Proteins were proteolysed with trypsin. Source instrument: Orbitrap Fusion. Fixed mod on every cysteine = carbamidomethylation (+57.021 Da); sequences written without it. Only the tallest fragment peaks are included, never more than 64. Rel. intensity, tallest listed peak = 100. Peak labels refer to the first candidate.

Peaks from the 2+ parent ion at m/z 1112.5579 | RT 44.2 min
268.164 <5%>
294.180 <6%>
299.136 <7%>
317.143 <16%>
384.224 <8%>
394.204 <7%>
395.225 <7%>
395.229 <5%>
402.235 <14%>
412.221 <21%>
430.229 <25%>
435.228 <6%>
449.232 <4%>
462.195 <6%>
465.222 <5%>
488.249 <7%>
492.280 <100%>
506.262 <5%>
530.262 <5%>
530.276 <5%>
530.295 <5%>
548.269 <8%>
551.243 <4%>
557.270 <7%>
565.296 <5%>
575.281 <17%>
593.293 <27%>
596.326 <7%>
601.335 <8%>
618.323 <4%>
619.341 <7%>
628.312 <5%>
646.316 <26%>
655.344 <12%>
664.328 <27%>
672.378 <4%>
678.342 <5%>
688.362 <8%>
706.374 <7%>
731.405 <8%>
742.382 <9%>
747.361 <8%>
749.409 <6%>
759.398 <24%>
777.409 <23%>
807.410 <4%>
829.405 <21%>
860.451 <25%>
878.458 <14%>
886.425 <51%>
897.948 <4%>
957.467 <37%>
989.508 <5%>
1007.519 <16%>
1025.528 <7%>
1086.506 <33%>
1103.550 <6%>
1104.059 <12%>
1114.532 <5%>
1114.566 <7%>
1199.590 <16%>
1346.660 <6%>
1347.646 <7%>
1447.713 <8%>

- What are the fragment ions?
  294.180 [y2], 299.136 [b4-H2O], 317.143 [b4], 395.229 [y3], 402.235 [a5], 412.221 [b5-H2O], 430.229 [b5], 492.280 [y4], 565.296 [a6], 575.281 [b6-H2O], 593.293 [b6], 646.316 [b7-H2O], 655.344 [y5], 664.328 [b7], 742.382 [y6], 759.398 [b8-H2O], 777.409 [b8], 807.410 [y15-H2O++], 829.405 [y7], 860.451 [b9-H2O], 878.458 [b9], 886.425 [y8], 897.948 [y16++], 957.467 [y9], 1007.519 [b10-H2O], 1025.528 [b10], 1086.506 [y10], 1103.550 [parent-H2O++], 1104.059 [parent-H2O++ isotope], 1199.590 [y11], 1346.660 [y12], 1447.713 [y13]

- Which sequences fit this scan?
  ASASIYALTFLEAGSSYPTFK
Chance of being right: 99%
Alternative assignments: nothing close

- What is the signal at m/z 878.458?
  m/z 878.458 represents b9, namely the first 9 residues (ASASIYALT), charge 1+.

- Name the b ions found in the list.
  b4, b5, b6, b7, b8, b9 and b10.

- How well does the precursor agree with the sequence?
  Calculation gives m/z 1112.5623, hence an error of -3.9 ppm.